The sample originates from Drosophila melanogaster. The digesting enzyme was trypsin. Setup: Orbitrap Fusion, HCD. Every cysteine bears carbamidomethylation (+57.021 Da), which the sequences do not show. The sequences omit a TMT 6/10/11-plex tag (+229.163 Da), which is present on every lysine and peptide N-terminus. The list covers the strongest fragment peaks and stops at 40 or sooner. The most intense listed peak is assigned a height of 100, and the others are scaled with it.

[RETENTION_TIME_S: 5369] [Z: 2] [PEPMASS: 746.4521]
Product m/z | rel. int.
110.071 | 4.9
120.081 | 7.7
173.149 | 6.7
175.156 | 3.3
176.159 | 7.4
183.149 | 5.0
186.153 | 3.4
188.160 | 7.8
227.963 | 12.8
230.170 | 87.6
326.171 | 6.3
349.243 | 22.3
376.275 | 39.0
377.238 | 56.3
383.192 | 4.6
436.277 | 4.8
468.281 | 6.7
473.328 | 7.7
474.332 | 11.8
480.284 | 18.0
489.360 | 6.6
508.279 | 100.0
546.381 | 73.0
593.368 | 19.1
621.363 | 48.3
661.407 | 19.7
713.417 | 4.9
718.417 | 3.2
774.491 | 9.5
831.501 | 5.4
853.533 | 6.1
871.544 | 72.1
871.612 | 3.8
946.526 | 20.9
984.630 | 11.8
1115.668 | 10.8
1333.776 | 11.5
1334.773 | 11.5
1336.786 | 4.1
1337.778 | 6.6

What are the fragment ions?
F immonium = 120.081 | whole tag = 230.170 | PLD internal = 326.171 | a1 = 349.243 | y1 = 376.275 | b1 = 377.238 | PLDG internal = 383.192 | y6 2+ = 436.277 | a2 = 480.284 | y2 = 489.360 | b2 = 508.279 | y3 = 546.381 | a3 = 593.368 | b3 = 621.363 | y4 = 661.407 | b4 = 718.417 | y5 = 774.491 | b5 = 831.501 | y6-H2O = 853.533 | y6 = 871.544 | b6 = 946.526 | y7 = 984.630 | y8 = 1115.668

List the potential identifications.
FMLPLDGLK (very high, 99%)

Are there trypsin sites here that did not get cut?
It has none.

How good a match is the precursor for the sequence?
The m/z calculates to 746.4541, so the error is -2.7 ppm.

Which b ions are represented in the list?
b1, b2, b3, b4, b5 and b6.